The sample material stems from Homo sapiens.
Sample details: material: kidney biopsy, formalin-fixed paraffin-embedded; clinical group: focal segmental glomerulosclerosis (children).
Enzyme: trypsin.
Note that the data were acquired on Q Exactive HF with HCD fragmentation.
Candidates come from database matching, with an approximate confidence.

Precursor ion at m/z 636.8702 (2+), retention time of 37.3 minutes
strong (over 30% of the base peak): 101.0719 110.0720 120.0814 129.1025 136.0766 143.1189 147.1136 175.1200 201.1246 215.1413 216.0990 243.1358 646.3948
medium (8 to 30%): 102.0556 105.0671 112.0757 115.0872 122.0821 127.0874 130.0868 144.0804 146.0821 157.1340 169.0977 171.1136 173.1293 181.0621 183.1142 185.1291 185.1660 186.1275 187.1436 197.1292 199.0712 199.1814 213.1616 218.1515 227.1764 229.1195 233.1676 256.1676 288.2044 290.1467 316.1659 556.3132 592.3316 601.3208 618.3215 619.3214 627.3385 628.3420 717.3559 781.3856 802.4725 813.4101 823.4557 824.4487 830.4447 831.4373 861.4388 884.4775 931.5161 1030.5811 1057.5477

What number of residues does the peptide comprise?
11 residues long.

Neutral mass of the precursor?
A neutral mass of 1271.726 Da follows from (m/z − 1.00728) × 2.

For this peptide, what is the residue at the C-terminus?
Lysine, K.

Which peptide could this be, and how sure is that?
1) IEVEK[Formyl]PFAIAK (prob. 90%)

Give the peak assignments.
120.0814	imm. F
243.1358	b2
129.1025	y1-H2O
215.1413	a2
646.3948	y6
147.1136	y1
201.1246	y2-NH3
130.0868	y1-NH3
102.0556	imm. E
802.4725	y7
1030.5811	y9
628.3420	precursor-NH3++
931.5161	y8
627.3385	b5
256.1676	AIA internal
316.1659	PFA internal
218.1515	y2